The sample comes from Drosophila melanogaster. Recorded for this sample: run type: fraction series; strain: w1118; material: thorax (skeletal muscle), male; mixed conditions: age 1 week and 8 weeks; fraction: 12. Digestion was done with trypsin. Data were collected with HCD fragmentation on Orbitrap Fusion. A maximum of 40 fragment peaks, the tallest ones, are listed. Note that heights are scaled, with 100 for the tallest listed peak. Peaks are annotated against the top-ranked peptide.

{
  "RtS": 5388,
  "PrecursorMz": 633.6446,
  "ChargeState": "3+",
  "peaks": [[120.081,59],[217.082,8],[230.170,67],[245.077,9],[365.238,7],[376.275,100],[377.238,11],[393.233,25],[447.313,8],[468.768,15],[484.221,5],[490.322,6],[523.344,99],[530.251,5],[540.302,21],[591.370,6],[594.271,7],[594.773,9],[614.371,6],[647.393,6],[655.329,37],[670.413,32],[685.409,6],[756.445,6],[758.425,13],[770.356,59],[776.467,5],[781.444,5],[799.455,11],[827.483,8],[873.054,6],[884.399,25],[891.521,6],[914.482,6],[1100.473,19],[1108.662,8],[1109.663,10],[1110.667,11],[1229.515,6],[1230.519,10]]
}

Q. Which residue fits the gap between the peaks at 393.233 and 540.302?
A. Gap 147.069: phenylalanine (F), residue mass 147.068.

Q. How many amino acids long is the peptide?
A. It contains 11 residues.

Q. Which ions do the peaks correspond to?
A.
376.275 → y1 +K[TMT6plex]
523.344 → y2 +F
670.413 → y3 +F
799.455 → y4 +E
914.482 → y5 +D
393.233 → b1 +[TMT6plex]-Y
540.302 → b2 +F
655.329 → b3 +D
770.356 → b4 +D
884.399 → b5 +N
1100.473 → b7 +TD
1229.515 → b8 +E
781.444 → y4-H2O
365.238 → a1
217.082 → internal TD
245.077 → internal DE
120.081 → immonium F
230.170 → tag ion
1230.519 → b8 isotope

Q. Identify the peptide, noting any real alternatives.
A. [TMT6plex]-YFDDNTDEFFK[TMT6plex]
Probability: 99%

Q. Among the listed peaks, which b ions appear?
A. b1, b2, b3, b4, b5, b7 and b8.

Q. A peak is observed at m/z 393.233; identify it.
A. m/z 393.233 is assigned as b1, that is, the first residue (Y), charge 1+.

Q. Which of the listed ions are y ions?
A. y1, y2, y3, y4 and y5.

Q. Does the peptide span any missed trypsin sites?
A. The peptide contains none.